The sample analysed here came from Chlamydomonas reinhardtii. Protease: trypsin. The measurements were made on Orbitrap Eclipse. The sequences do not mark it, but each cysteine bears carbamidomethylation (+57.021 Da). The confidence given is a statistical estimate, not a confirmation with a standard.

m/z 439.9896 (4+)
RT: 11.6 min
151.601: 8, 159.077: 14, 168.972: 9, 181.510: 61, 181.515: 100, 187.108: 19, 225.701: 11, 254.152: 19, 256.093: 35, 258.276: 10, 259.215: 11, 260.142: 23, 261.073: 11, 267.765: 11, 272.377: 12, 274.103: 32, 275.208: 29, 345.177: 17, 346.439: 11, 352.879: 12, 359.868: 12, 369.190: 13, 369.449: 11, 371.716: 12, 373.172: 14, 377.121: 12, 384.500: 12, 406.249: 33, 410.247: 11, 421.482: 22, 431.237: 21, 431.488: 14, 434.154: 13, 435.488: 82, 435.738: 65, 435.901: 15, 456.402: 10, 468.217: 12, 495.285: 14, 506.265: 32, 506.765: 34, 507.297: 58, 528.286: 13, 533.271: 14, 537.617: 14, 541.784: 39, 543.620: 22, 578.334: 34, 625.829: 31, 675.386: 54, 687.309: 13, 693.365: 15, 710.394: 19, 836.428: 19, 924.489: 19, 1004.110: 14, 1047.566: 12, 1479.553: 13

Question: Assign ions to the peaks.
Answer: 275.208 (y2), 406.249 (y3), 507.297 (y4), 254.152 (y4++), 578.334 (y5), 675.386 (y6), 495.285 (y14+++), 371.716 (y14++++), 159.077 (b2), 274.103 (b3), 373.172 (b4), 506.265 (b10++), 541.784 (b11++), 625.829 (b13++), 537.617 (b16+++), 256.093 (b3-H2O), 533.271 (b11-NH3++), 345.177 (a4), 435.488 (prec-H2O++++), 435.738 (prec-NH3++++), 260.142 (internal MK), 506.765 (b10++ isotope)

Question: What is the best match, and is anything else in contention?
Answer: GTDVKGKPNNAPATMKK
P(correct): 99%